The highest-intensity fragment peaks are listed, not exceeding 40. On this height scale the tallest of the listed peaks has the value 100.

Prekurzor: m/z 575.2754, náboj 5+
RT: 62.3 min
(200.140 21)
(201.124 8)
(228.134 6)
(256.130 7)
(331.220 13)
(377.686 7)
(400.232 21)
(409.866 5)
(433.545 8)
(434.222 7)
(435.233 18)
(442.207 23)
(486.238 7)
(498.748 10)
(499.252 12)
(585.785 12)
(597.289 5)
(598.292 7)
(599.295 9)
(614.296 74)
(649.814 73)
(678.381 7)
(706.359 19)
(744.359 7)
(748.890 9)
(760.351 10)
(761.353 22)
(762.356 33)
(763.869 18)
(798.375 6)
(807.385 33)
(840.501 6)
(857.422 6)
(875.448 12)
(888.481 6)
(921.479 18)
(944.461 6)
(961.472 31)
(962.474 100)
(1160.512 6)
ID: SAEESSKDPSAAVSDLAGGAAHTESADRR (fairly confident)
Elemental formula: C114H186N38O49; Calculated mass: 2871.3231 Da; Error: +6.1 ppm; Explained intensity: 54%; Backbone bonds with an ion: 9 of 28; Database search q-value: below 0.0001; Protein: Protein ELYS (Ahctf1, Q8CJF7); Position in protein: 2029-2057; Organism: Mus musculus; Observed mass: 2871.341 Da; Order taken from the database: S1-A12, G19-A21, H22-D27
Labelled peaks: int PSA (256.130) | y2 (331.220) | y12^3+ (409.866) | y13^3+ (433.545) | y8^2+ (486.238) | y11^2+ (585.785) | y12^2+ (614.296) | y13^2+ (649.814) | y14^2+ (706.359) | y15^2+ (763.869) | y16-H2O^2+ (798.375) | y16^2+ (807.385) | y20-H2O^2+ (962.474) | b12 (1160.512)

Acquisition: Sampled organism(s): Mus musculus. Experimental condition: strain: F9; tumor type: teratocarcinoma; extract: membrane-enriched fraction. Digested with trypsin. The peptide ions were fragmented by HCD; the mass spectrometer was Q Exactive.